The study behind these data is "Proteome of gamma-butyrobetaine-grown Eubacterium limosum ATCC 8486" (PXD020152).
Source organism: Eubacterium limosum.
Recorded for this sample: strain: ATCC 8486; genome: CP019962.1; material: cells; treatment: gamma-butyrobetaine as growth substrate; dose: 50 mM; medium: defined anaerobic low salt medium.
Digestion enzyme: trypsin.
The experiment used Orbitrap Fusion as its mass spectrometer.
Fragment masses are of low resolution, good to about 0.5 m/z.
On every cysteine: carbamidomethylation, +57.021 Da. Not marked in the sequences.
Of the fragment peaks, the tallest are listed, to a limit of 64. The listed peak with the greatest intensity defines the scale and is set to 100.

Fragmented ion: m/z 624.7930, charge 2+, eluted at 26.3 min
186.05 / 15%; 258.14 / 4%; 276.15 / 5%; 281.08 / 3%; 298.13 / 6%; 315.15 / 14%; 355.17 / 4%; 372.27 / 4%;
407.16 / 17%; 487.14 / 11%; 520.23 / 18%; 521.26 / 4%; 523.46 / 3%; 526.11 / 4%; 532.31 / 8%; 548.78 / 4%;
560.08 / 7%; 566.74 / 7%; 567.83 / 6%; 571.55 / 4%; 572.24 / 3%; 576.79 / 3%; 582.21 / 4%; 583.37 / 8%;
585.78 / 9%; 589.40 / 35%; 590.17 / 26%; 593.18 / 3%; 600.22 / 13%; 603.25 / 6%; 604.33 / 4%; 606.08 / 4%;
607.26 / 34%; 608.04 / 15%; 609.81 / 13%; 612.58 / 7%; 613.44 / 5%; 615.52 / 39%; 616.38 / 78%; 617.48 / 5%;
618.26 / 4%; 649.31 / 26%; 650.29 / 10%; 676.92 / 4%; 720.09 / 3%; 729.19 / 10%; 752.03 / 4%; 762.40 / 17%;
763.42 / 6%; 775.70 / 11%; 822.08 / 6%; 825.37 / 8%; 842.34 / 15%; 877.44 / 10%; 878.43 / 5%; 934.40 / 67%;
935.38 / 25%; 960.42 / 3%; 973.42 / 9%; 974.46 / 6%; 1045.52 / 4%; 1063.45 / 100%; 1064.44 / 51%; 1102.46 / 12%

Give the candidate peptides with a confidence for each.
GQEGDIELMEK (0.99)

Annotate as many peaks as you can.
{"186.05": "b2+", "258.14": "y2-H2O+", "276.15": "y2+", "298.13": "b3-NH3+", "315.15": "b3+", "355.17": "b4-NH3+", "407.16": "y3+", "487.14": "b5+", "520.23": "y4+", "521.26": "y4+ iso1", "532.31": "y9++", "572.24": "a6+", "582.21": "b6-H2O+", "600.22": "b6+", "615.52": "parent-H2O++", "649.31": "y5+", "650.29": "y5+ iso1", "729.19": "b7+", "762.40": "y6+", "763.42": "y6+ iso1", "825.37": "b8-NH3+", "842.34": "b8+", "877.44": "y7+", "878.43": "y7+ iso1", "934.40": "y8+", "935.38": "y8+ iso1", "973.42": "b9+", "974.46": "b9+ iso1", "1045.52": "y9-H2O+", "1063.45": "y9+", "1064.44": "y9+ iso1", "1102.46": "b10+"}